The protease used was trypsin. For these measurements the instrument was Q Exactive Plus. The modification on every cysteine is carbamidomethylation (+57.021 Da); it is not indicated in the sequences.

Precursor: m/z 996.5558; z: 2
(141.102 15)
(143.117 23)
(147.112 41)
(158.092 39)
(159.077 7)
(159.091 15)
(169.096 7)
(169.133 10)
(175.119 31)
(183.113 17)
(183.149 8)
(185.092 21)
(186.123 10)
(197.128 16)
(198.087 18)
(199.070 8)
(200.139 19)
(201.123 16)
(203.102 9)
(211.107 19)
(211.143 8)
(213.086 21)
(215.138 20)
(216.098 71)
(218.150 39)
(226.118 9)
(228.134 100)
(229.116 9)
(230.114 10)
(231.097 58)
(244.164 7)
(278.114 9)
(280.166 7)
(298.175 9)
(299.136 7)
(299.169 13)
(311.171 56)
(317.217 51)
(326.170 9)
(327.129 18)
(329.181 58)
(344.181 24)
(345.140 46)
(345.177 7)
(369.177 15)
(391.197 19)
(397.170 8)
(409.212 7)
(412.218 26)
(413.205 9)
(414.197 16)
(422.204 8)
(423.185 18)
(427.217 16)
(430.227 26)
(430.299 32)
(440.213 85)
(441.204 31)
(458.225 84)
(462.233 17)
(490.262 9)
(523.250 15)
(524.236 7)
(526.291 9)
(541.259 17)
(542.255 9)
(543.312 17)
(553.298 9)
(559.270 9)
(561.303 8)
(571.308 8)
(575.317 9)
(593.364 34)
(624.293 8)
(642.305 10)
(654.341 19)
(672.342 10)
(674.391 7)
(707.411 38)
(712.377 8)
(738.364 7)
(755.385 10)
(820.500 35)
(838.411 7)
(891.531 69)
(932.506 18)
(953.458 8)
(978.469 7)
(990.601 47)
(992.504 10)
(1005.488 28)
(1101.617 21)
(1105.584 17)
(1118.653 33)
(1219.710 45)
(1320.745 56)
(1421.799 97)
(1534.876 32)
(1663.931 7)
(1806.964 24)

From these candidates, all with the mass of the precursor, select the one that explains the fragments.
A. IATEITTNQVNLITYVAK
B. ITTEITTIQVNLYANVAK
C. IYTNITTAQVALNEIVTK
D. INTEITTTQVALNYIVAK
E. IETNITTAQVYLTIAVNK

D, sequence INTEITTTQVALNYIVAK. Ion types: b and y; matched: 3 for A, 4 for B, 2 for C, 19 for D and 8 for E.

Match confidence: confident
Assignments:
mz,ion
147.112,y1
185.092,internal TT-H2O
197.128,internal IT-H2O
198.087,internal NT-H2O
200.139,a2
201.123,y2-NH3
203.102,internal TT
211.107,b2-NH3
213.086,internal TE-H2O
215.138,internal IT
216.098,internal NT
218.150,y2
228.134,b2
230.114,internal TQ
231.097,internal TE
278.114,internal NY
299.169,internal QVA
311.171,b3-H2O
317.217,y3
326.170,internal TEI-H2O
327.129,internal NTE-H2O
329.181,b3
344.181,internal TEI
345.140,internal NTE
391.197,internal LNY
430.227,a4
430.299,y4
440.213,b4-H2O
441.204,b4-NH3
458.225,b4
462.233,internal ALNY
490.262,internal NYIV
543.312,a5
553.298,b5-H2O
571.308,b5
593.364,y5
654.341,b6-H2O
707.411,y6
755.385,b7-H2O
820.500,y7
891.531,y8
990.601,y9
1101.617,y10-NH3
1118.653,y10
1219.710,y11
1320.745,y12
1421.799,y13
1534.876,y14
1663.931,y15